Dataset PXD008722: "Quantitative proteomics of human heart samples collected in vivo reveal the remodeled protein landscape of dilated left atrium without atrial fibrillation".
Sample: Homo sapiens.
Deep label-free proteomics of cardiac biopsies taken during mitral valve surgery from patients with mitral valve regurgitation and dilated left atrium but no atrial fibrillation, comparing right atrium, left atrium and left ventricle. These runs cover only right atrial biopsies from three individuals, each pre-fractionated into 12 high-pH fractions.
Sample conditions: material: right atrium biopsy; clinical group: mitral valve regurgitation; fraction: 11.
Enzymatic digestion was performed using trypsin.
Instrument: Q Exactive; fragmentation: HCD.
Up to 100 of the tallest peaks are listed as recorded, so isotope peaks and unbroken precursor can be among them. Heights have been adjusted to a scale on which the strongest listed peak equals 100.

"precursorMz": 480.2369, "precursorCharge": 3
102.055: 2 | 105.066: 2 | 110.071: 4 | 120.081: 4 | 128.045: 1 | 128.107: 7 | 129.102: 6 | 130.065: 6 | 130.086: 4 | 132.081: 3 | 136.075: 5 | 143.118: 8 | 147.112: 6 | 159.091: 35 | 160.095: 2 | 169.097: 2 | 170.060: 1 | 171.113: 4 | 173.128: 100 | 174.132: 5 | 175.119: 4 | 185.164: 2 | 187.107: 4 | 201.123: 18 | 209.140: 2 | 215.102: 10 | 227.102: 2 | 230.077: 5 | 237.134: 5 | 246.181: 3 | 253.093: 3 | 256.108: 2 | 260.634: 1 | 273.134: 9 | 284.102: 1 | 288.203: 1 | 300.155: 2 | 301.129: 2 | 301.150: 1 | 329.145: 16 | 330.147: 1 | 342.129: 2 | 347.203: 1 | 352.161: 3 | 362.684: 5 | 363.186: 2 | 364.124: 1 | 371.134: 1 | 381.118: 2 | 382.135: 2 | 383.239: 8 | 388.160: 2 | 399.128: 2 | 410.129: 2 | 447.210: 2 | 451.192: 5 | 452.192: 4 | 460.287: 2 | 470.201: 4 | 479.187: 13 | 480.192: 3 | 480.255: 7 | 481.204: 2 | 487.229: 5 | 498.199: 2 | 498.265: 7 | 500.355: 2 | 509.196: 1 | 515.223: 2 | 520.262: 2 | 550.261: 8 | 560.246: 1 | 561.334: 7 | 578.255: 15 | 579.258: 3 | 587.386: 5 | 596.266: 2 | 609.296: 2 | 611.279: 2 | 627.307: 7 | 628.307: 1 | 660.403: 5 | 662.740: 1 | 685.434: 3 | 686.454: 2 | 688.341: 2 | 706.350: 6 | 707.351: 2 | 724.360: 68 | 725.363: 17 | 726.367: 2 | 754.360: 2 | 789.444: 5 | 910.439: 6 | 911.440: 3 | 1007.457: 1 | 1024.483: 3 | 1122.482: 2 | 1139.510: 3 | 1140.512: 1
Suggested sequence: SIVDNWPEN(deam)HVK
Probability correct: 99%
Modifications: deamidation on N9 | Formula: C64H95N17O21 | Precursor mass error: +0.0 ppm | Share of listed intensity explained: 76% | Protein: NAD-dependent malic enzyme, mitochondrial (ME2, P23368) | Protein's organism: Homo sapiens | Order not shown by the fragments: S1-I2
Ions assigned:
ion	m/z
immonium E	102.055
immonium H	110.071
y1-H2O	129.102
y1-NH3	130.086
y1	147.112
immonium W	159.091
immonium W 13C	160.095
a2	173.128
a2 13C	174.132
internal VD-CO	187.107
b2	201.123
internal HV-CO	209.140
internal VD	215.102
internal PE	227.102
internal DN	230.077
internal HV	237.134
y2	246.181
internal N(deam)H	253.093
internal NW-CO	273.134
internal NW	301.129
internal VDN	329.145
internal VDN 13C	330.147
internal PEN(deam)	342.129
internal N(deam)HV	352.161
y6 2+	362.684
y6 2+ 13C	363.186
internal EN(deam)H-H2O	364.124
internal EN(deam)H	382.135
y3	383.239
y7-NH3 2+	447.210
internal PEN(deam)H	479.187
internal PEN(deam)H 13C	480.192
y4-H2O	480.255
internal EN(deam)HV	481.204
y4	498.265
internal VDNW	515.223
internal PEN(deam)HV	578.255
internal PEN(deam)HV 13C	579.258
y5-H2O	609.296
y10-NH3 2+	611.279
y5	627.307
y5 13C	628.307
y6-H2O	706.350
y6-H2O 13C	707.351
y6	724.360
y6 13C	725.363
y6 13C2	726.367
y7	910.439
y7 13C	911.440
y8-NH3	1007.457
y8	1024.483
y9-NH3	1122.482
y9	1139.510
y9 13C	1140.512